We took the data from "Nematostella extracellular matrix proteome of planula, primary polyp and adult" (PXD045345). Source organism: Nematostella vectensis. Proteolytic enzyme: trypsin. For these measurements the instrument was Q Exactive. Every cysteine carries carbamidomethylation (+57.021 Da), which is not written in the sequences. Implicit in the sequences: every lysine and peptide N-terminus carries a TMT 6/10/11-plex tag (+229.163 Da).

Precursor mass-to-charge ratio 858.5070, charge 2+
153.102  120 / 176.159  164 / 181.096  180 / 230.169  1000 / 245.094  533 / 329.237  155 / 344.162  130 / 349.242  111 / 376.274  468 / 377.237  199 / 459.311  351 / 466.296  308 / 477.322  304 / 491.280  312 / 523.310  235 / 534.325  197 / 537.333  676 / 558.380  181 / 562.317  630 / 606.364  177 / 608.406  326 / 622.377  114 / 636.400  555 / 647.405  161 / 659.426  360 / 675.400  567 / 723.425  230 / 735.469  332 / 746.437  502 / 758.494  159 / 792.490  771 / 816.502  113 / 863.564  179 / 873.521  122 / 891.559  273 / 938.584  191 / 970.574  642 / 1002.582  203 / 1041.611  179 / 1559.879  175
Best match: FNAIAPGPIETK
Est. probability: 99%
PTMs: only the fixed ones
Error: -1.7 ppm
Bonds covered: 10 of 11
Neutral mass: 1714.999 Da
Order not shown by the fragments: P8-I9
Annotated peaks: 376.274 is y1+, 477.322 is y2+, 606.364 is y3+, 816.502 is y5+, 873.521 is y6+, 970.574 is y7+, 1041.611 is y8+, 377.237 is b1+, 491.280 is b2+, 562.317 is b3+, 675.400 is b4+, 746.437 is b5+, 459.311 is y2-H2O+, 349.242 is a1+, 534.325 is a3+, 647.405 is a4+, 230.169 is cleaved tag